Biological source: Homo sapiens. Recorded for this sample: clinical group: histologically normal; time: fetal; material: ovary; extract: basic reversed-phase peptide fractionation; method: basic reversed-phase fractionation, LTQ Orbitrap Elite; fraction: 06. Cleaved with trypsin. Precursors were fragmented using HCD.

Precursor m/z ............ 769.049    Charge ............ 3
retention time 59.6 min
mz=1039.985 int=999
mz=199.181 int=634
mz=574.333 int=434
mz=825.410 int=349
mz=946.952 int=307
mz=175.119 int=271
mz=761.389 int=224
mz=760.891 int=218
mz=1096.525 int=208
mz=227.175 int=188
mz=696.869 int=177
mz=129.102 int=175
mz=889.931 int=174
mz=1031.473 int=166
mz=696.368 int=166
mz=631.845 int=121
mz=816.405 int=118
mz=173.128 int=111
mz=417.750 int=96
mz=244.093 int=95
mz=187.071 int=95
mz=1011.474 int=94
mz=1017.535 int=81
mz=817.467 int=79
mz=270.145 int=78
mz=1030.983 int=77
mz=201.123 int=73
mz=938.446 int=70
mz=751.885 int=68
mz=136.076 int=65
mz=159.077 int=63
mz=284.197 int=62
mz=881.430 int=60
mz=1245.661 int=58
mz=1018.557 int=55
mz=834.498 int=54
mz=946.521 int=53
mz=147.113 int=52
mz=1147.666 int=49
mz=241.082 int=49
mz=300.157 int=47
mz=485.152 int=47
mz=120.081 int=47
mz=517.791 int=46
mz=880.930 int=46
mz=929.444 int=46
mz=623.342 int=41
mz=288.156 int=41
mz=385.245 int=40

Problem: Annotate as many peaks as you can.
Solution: y1 175.12, y7 834.50, y7 2+ 417.75, y9 2+ 517.79, y10 1147.67, y10 2+ 574.33, y11 2+ 631.85, y12 2+ 696.37, y13 2+ 760.89, y14 2+ 825.41, y15 2+ 889.93, y16 2+ 946.95, y17 2+ 1011.47, y18 2+ 1039.99, y19 2+ 1096.53, b2 227.18, b3 284.20, y7-NH3 817.47, y11-NH3 1245.66, y13-H2O 2+ 751.89, y14-H2O 2+ 816.41, y15-H2O 2+ 880.93, y16-NH3 2+ 938.45, y18-H2O 2+ 1030.98, y18-NH3 2+ 1031.47, a2 199.18, internal-GE-CO 159.08, internal-GE 187.07, internal-EN 244.09, internal-LGE 300.16, immonium F 120.08, y12 2+ iso1 696.87, y13 2+ iso1 761.39, y15-H2O 2+ iso1 881.43

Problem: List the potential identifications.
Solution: ILGENEEEEDLAESGRLFVR 0.99

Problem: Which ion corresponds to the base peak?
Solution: You are looking at y18 2+ at m/z 1039.985, which corresponds to the last 18 residues (GENEEEEDLAESGRLFVR), charge 2+.